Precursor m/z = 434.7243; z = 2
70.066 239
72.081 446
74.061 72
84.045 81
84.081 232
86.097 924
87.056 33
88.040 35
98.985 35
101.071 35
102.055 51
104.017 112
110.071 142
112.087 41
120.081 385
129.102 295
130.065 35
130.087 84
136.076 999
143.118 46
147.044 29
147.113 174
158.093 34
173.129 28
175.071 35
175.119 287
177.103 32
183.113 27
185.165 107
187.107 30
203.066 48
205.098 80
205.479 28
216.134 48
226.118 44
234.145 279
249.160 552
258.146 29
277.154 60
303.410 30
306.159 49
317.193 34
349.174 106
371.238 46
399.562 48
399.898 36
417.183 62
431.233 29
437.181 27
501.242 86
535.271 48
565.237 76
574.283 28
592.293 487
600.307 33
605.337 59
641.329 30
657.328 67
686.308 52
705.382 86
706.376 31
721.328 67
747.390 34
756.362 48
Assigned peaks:
147.11,y1 +K
234.15,y2 +S
349.17,y3 +D
535.27,y5 +SV
592.29,y6 +G
705.38,y7 +L
277.15,b2 +YL
129.10,y1-18
130.09,y1-17
216.13,y2-18
574.28,y6-18
249.16,a2
175.07,DS-28 internal
187.11,SV internal
203.07,DS internal
258.15,LGS internal
72.08,immonium V
84.08,immonium K-17
86.10,immonium L/I
88.04,immonium D
136.08,immonium Y
ID: YLGSVDSK (99%)
Modifications: none
Precursor error: +0.3 ppm
Cleavages seen: 6 of 7
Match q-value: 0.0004
Source protein: Phosphofurin acidic cluster sorting protein 1 (PACS1, Q6VY07)
Stretches of unproven order: S4-V5

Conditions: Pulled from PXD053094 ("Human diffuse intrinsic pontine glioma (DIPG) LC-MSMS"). The material is from Homo sapiens. Experimental condition: material: anti-Flag immunoprecipitate from whole-cell lysate; extract: Flag affinity pull-down, SDS-PAGE gel bands. For digestion, trypsin was used. The fragmentation method was HCD, and the measurements were made on Q Exactive HF.